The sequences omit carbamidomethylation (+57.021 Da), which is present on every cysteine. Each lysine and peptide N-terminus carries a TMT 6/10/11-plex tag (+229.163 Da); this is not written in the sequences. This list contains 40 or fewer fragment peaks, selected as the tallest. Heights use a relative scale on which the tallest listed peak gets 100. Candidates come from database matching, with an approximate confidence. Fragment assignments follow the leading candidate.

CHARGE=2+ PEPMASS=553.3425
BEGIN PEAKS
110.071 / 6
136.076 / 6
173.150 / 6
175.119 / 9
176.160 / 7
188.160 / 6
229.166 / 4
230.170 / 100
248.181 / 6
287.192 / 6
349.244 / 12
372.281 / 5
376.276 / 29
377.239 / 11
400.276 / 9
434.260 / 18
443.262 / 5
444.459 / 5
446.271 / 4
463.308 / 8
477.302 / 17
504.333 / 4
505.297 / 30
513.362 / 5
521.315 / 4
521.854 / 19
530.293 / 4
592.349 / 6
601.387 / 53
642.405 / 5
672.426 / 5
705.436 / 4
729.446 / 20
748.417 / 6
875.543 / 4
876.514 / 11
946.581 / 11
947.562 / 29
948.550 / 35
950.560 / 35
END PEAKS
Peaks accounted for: 376.28: y1 +K, 504.33: y3 +AG, 601.39: y4 +P, 505.30: b3 +AFG, 477.30: a3, 230.17: intact tag
Shortlist:
1. AFGPAGK [about even, 50%]
2. FAGPAGK [less likely, 35%]
Two adjacent residues could be the other way round.
Measured neutral mass: 1104.670 Da

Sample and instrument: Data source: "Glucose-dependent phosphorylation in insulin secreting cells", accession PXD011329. Sample origin: Rattus norvegicus. The sample: strain: INS-1E; material: cell lysate; medium: Krebs-Ringer bicarbonate HEPES buffer; multiplexed conditions: high glucose 16.7 mM and low glucose 2.5 mM at 5, 30 and 60 min. Proteins were proteolysed with trypsin. Acquisition instrument: LTQ Orbitrap Elite.